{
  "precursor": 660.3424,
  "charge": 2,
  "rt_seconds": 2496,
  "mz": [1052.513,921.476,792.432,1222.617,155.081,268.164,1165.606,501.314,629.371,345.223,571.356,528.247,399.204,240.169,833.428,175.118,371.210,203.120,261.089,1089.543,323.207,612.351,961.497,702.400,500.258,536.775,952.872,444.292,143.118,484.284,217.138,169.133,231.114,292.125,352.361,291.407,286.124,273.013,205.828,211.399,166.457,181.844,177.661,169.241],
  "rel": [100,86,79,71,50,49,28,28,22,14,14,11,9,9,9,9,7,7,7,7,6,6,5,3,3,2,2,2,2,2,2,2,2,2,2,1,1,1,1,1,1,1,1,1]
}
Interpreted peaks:
175.118	y1 +R
345.223	y3 +GL
444.292	y4 +V
501.314	y5 +G
629.371	y6 +Q
792.432	y7 +Y
921.476	y8 +E
1052.513	y9 +M
1165.606	y10 +L
1222.617	y11 +G
155.081	b2 +PG
268.164	b3 +L
399.204	b4 +M
528.247	b5 +E
484.284	y5-NH3
612.351	y6-NH3
240.169	a3
371.210	a4
261.089	internal ME
Best hit: PGLMEYQGVGLR
Confidence: 0.99
PTMs: none | Elemental formula: C58H94N16O17S | Calculated mass: 1318.6704 Da | Share of listed intensity explained: 88% | Neutral mass: 1318.670 Da

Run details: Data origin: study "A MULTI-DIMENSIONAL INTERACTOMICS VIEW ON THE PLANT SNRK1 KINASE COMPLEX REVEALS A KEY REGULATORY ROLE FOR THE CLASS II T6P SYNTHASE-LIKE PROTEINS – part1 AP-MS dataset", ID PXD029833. The sample is from Arabidopsis thaliana. Enzyme: trypsin.